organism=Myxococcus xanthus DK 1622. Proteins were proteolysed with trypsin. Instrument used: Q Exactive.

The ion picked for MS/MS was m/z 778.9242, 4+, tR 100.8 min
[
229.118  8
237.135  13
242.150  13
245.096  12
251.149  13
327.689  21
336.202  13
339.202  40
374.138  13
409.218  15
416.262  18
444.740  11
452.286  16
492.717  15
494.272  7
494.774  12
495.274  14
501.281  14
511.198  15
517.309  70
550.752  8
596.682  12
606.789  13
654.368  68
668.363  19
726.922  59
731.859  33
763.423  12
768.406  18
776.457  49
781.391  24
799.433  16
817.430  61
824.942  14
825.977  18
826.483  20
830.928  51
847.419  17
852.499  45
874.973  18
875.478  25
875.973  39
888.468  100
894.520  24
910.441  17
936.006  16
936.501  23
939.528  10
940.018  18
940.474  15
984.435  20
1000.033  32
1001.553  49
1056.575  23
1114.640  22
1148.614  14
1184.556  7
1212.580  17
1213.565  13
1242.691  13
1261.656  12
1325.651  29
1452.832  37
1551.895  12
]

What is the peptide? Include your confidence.
M[+15.9949]PEHYGALSPILHVVPLQLLAYHTAVAR, probability 0.99

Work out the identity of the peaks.
237.135	int HV
242.150	int LQ
245.096	b2
251.149	int LH
327.689	y6 2+
336.202	int HVV
339.202	int PLQ
374.138	b3
409.218	y7 2+
416.262	y4
444.740	y8 2+
452.286	int PLQL
492.717	b9-H2O 2+
501.281	y9 2+
511.198	b4
517.309	y5
596.682	y16 3+
606.789	b11 2+
654.368	y6
726.922	y13 2+
731.859	b13 2+
776.457	y14 2+
781.391	b14 2+
799.433	y7-H2O
817.430	y7
825.977	y15 2+
826.483	y15 2+ isotope
830.928	b15 2+
888.468	y8
894.520	y16 2+
936.006	b17 2+
936.501	b17 2+ isotope
984.435	b9-H2O
1000.033	b18 2+
1001.553	y9
1056.575	b19 2+
1114.640	y10
1148.614	b21 2+
1212.580	b11
1242.691	y11
1261.656	b12-CH4SO
1325.651	b12
1452.832	y13
1551.895	y14

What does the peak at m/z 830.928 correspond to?
m/z 830.928: b15 2+, the first 15 residues (MPEHYGALSPILHVV), charge 2+.

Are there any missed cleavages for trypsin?
The peptide contains none.

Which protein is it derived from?
Glutamine--fructose-6-phosphate aminotransferase [isomerizing] (glmS, Q1DF02), residues 592 to 619.